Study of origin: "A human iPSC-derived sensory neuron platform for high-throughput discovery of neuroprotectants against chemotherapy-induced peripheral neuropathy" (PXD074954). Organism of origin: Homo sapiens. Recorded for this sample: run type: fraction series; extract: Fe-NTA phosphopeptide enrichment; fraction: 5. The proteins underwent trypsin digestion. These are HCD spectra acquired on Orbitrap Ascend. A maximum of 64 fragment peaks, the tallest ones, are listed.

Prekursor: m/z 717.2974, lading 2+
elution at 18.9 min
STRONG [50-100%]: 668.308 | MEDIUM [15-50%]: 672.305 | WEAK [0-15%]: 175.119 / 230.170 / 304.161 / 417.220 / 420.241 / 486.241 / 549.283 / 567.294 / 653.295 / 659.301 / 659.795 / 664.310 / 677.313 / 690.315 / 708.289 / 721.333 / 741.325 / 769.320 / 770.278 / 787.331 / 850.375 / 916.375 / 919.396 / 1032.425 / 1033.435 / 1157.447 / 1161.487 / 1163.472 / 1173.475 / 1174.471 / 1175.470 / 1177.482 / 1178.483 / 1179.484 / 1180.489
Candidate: (+304.21)-DEDGES(+79.97)GGQR (almost certain)
Formula: C46[13C]7H86N15[15N]2O27P
Share of listed intensity explained: 71%
Bonds covered: 7 of 9
Species: Homo sapiens
Precursor neutral mass: 1432.580 Da
Explained peaks: p-H3PO4²⁺ (668.308); y7-H3PO4 (672.305); b3 (664.310); y9-H3PO4 (916.375); b1 (420.241); y1 (175.119); y4 (417.220); y8-H3PO4 (787.331); b6-H3PO4 (919.396); y7 (770.278); b9-H3PO4 (1161.487); y5-H3PO4 (486.241); b2 (549.283); b5 (850.375); p-H2O²⁺ (708.289); b8-H3PO4 (1033.435); b4 (721.333)